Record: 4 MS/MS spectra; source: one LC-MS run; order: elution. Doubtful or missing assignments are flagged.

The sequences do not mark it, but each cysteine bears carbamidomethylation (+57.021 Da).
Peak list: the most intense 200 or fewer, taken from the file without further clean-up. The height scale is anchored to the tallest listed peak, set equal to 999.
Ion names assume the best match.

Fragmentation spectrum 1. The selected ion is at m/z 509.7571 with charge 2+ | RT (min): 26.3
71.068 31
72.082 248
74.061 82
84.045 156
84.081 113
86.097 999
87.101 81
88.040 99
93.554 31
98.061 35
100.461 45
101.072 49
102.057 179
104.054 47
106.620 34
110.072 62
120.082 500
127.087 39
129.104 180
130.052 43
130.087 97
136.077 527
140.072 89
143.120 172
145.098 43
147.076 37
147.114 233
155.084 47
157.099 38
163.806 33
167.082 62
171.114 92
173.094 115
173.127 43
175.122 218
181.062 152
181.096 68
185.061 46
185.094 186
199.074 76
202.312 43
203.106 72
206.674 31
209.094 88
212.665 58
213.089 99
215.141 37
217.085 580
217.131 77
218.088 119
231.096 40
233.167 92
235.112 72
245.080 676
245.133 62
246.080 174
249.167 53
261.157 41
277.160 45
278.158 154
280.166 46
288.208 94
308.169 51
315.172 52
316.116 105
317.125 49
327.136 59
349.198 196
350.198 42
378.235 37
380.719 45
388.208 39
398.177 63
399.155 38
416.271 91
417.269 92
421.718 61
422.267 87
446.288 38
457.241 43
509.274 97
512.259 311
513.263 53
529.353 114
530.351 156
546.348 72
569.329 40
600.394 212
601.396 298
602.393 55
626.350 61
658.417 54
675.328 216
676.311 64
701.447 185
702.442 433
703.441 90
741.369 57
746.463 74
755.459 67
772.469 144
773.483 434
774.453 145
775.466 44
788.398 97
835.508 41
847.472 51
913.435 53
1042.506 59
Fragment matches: 147.114 y1 | 278.158 y2 | 349.198 y3 | 512.259 y4 | 675.328 y5 | 788.398 y6 | 231.096 b2 | 129.104 y1-H2O | 130.087 y1-NH3 | 213.089 b2-H2O | 102.057 a1 | 203.106 a2 | 398.177 int(YYA) | 74.061 immonium T | 84.045 immonium E-H2O | 84.081 immonium K-NH3 | 86.097 immonium L/I | 104.054 immonium M | 136.077 immonium Y | 87.101 immonium L/I iso1 | 350.198 y3 iso1 | 513.263 y4 iso1
ID: ETLYYAMK (confidence 70%)

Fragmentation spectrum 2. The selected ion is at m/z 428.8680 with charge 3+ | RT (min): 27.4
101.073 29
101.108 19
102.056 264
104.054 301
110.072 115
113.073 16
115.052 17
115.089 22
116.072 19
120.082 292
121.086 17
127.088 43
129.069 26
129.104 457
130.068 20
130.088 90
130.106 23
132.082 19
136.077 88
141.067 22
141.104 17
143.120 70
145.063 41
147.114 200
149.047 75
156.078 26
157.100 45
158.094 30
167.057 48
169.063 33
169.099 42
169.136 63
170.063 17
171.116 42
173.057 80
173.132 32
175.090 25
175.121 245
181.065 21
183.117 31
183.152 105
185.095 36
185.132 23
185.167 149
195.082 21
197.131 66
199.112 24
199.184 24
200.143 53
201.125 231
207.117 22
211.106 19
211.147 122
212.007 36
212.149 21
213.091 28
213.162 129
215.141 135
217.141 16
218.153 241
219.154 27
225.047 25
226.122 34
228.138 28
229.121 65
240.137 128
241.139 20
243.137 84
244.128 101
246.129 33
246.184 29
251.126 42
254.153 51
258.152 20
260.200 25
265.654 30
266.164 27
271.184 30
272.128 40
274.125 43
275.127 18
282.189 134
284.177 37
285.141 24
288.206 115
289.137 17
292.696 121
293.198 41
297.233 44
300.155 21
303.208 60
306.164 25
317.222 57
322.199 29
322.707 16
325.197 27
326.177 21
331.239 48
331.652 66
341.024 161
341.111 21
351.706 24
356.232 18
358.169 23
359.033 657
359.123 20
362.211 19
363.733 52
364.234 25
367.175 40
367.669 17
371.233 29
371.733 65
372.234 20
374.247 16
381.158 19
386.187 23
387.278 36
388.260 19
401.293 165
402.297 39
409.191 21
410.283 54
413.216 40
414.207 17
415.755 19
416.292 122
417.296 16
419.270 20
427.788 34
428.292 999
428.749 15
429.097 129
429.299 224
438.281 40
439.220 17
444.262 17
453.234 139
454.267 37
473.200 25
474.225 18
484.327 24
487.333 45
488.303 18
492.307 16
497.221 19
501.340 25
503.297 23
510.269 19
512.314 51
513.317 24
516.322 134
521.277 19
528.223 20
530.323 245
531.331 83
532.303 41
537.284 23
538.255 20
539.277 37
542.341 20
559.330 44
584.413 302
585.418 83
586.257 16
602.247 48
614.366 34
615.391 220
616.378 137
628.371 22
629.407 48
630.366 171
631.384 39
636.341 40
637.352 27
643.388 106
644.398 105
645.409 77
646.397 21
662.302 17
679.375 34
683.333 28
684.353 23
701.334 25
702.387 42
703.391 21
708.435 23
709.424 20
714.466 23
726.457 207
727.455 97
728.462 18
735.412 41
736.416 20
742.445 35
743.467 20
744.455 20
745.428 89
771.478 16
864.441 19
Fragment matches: no assignments
ID: no reliable match

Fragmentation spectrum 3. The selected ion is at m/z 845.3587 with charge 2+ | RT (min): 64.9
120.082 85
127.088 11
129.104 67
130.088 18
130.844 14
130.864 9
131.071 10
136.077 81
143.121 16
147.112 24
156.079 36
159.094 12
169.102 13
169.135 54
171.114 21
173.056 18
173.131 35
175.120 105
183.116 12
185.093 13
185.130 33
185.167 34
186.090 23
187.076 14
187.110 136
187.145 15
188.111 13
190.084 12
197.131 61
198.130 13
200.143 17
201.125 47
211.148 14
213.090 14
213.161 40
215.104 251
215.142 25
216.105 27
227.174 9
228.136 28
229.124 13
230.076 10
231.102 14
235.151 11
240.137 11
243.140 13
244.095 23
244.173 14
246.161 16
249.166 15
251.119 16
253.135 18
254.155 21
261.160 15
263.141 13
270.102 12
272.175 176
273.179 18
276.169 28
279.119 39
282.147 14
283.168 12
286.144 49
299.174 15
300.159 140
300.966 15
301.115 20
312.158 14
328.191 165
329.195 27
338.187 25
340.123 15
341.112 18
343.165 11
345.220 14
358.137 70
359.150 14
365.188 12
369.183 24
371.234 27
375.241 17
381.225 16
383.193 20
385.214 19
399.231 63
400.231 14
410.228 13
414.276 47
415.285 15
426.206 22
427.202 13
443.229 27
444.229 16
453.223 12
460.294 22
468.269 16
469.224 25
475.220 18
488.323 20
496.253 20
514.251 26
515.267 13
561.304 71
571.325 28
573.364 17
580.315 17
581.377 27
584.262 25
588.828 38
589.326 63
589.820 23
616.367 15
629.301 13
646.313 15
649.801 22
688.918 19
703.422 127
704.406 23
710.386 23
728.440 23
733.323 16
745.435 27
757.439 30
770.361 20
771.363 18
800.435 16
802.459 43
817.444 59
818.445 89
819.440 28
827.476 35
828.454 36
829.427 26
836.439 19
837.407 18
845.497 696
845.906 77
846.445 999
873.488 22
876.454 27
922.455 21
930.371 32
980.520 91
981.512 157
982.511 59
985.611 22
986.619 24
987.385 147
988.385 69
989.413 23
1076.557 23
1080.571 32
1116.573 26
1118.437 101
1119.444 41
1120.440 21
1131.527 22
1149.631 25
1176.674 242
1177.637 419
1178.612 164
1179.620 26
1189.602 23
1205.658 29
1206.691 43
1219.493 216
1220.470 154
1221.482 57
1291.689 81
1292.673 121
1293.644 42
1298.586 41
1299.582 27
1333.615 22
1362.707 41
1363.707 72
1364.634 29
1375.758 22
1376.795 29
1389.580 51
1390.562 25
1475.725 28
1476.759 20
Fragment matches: 175.120 y1 | 338.187 y2 | 469.224 y3 | 584.262 y4 | 930.371 y6 | 987.385 y7 | 1118.437 y8 | 1219.493 y9 | 1389.580 y11 | 173.056 b2 | 301.115 b3 | 358.137 b4 | 340.123 b4-H2O | 341.112 b4-NH3 | 136.077 immonium Y | 159.094 immonium W | 988.385 y7 iso1 | 1119.444 y8 iso1 | 1120.440 y8 iso2
ID: GDQGITMGCWDMYR (confidence 90%)

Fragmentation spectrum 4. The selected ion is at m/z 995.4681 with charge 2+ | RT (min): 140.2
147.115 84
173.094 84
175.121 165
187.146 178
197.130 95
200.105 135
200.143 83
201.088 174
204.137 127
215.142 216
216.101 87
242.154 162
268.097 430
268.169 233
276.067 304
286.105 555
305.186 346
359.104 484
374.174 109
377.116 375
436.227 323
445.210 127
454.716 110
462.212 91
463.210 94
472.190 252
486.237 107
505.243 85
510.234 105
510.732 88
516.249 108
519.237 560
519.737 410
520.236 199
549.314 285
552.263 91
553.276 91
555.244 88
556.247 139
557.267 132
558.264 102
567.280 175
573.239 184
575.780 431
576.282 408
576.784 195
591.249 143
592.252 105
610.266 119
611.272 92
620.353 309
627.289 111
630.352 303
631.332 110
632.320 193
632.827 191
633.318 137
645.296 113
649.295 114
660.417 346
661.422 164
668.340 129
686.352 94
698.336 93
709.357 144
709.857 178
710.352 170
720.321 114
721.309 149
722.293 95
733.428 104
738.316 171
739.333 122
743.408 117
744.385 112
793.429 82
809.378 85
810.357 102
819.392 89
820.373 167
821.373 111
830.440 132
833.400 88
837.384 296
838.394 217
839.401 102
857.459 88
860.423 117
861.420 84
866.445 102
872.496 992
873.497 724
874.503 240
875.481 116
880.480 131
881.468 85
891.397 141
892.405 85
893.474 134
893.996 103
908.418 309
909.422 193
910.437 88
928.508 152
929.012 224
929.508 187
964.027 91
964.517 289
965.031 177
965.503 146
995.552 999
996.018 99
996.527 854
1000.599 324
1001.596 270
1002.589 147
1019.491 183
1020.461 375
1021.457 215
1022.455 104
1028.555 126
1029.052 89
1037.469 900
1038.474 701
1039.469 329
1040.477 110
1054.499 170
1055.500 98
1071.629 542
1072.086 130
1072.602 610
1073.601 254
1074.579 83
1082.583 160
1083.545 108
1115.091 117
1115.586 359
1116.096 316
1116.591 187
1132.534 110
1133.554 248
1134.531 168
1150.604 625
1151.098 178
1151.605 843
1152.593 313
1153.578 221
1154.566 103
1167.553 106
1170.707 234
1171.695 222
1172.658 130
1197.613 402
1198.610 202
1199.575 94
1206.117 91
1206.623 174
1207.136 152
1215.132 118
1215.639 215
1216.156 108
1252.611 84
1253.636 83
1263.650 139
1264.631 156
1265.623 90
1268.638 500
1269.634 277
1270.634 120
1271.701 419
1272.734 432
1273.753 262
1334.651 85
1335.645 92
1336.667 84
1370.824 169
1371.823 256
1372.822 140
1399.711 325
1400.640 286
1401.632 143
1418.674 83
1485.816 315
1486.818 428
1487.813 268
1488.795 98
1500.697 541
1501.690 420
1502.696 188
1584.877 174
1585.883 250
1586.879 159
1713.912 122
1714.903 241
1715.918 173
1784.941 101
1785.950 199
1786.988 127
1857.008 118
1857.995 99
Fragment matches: 147.115 y1 | 204.137 y2 | 305.186 y3 | 436.227 y4 | 549.314 y5 | 620.353 y6 | 733.428 y7 | 1082.583 y10 | 1197.613 y11 | 1268.638 y12 | 1500.697 y14 | 276.067 b2 | 377.116 b3 | 591.249 b5 | 722.293 b6 | 359.104 b3-H2O | 472.190 b4-H2O | 573.239 b5-H2O | 592.252 b5 iso1 | 1198.610 y11 iso1 | 1269.634 y12 iso1 | 1270.634 y12 iso2 | 1501.690 y14 iso1 | 1502.696 y14 iso2
ID: DCTITMADSDFLALMTGK (confidence 99%)

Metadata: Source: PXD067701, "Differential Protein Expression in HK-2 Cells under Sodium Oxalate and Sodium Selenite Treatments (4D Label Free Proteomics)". Biological source: Homo sapiens. The sample: strain: HK-2; material: cells. Enzyme: trypsin. Instrument: Q Exactive; fragmentation: HCD.